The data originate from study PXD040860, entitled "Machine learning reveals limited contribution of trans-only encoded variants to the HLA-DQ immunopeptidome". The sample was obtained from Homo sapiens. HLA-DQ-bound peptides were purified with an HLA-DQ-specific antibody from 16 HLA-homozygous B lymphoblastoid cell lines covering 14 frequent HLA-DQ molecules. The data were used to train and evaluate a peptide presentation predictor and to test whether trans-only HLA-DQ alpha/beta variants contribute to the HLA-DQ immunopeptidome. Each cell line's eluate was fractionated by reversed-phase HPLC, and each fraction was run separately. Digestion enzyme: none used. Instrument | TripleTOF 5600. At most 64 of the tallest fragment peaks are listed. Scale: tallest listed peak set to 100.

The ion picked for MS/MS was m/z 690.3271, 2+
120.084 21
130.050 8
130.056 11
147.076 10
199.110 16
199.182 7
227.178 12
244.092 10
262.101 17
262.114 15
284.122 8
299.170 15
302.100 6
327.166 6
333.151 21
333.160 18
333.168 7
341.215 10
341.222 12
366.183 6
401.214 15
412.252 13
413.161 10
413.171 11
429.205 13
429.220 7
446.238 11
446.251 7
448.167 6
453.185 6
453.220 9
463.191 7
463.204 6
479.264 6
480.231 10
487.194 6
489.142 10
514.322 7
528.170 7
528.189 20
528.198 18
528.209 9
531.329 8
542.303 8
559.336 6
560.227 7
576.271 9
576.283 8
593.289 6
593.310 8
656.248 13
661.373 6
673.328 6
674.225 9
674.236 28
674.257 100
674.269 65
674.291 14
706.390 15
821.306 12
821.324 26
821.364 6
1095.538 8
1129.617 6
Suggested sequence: IINAFFPEGEDQ
Confidence in the match: 0.99
Other candidates: none close
PTMs: none
Molecular formula: C63H90N14O21
Matched intensity: 39%
Backbone bonds with an ion: 7 of 11
Species: Homo sapiens
Measured neutral mass: 1378.640 Da
Order not fixed by the main ion series: I1-N3, P7-E8, G9-E10
Marked peaks: 674.257 -> y6, 821.324 -> y7, 333.151 -> int NAF, 528.189 -> int PEGED, 262.101 -> y2, 299.170 -> int INA, 706.390 -> b6, 412.252 -> b4, 656.248 -> y6-18, 446.238 -> int INAF, 413.161 -> int PEGE, 244.092 -> y2-18, 147.076 -> y1, 341.215 -> b3, 130.050 -> y1-17, 284.122 -> int PEG, 199.182 -> a2, 448.167 -> y4